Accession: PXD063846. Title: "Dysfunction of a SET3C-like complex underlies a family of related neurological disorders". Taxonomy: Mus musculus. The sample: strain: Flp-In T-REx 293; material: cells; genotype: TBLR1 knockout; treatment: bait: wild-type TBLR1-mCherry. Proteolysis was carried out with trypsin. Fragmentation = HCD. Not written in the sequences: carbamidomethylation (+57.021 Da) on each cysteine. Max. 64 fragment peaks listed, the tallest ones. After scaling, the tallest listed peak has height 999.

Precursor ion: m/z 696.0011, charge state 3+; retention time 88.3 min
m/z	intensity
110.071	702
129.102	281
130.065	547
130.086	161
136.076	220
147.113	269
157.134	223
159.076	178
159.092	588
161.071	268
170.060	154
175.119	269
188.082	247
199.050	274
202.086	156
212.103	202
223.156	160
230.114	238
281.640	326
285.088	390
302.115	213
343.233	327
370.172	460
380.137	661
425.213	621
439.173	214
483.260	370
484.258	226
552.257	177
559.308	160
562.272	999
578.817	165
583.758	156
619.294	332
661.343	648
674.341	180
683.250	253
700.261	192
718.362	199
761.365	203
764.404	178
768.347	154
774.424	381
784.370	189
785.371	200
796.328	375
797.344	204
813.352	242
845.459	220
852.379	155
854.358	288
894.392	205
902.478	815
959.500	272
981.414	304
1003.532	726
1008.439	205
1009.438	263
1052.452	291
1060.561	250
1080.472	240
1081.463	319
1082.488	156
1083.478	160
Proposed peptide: [+42.0106]-CVHIWNTQSGSLVHSYR - good, 85%
Modifications: acetylation on the N-terminus
Monoisotopic mass: 2084.9850 Da
Explained intensity: 28%
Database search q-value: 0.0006
Organism: Mus musculus
Measured neutral mass: 2084.981 Da
Assigned peaks: imm. H 110.071 | imm. Y 136.076 | imm. W 159.092 | y1 175.119 | y4^2+ 281.640 | b2 302.115 | y3 425.213 | b3 439.173 | b4 552.257 | y4 562.272 | y5 661.343 | y6 774.424 | b6 852.379